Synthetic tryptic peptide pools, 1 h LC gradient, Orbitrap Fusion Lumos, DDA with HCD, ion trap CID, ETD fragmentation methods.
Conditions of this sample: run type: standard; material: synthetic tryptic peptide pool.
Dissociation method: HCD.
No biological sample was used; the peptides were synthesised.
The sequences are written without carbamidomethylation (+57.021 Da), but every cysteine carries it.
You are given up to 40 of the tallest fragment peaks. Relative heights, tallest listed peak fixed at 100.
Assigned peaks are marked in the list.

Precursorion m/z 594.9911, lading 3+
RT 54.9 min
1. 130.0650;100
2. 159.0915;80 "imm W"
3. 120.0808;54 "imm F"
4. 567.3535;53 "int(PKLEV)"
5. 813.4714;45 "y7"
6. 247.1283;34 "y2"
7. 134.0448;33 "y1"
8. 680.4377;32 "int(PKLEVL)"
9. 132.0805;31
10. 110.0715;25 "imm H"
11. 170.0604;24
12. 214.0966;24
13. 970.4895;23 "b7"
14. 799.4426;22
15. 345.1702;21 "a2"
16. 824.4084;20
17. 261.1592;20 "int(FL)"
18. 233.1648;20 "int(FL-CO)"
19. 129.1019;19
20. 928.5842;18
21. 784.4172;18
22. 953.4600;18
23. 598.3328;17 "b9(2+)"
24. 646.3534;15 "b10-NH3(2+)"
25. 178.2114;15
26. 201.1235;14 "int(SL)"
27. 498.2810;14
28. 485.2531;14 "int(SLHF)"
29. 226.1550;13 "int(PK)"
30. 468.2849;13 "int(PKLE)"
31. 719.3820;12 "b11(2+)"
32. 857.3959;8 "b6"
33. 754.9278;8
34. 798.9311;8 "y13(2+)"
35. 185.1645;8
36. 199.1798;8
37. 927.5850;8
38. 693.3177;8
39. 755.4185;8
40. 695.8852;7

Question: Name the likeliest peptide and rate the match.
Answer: WWSLHFLPKLEVLD
Posterior probability: 99%

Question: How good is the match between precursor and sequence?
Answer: Error in ppm: +0.6 (calculated m/z 594.9908).

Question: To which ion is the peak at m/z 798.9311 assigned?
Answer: m/z 798.9311 is assigned as y13(2+), that is, the last 13 residues (WSLHFLPKLEVLD), charge 2+.

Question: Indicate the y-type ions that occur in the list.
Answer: y1, y2, y7 and y13.

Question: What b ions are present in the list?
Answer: b6, b7, b9 and b11.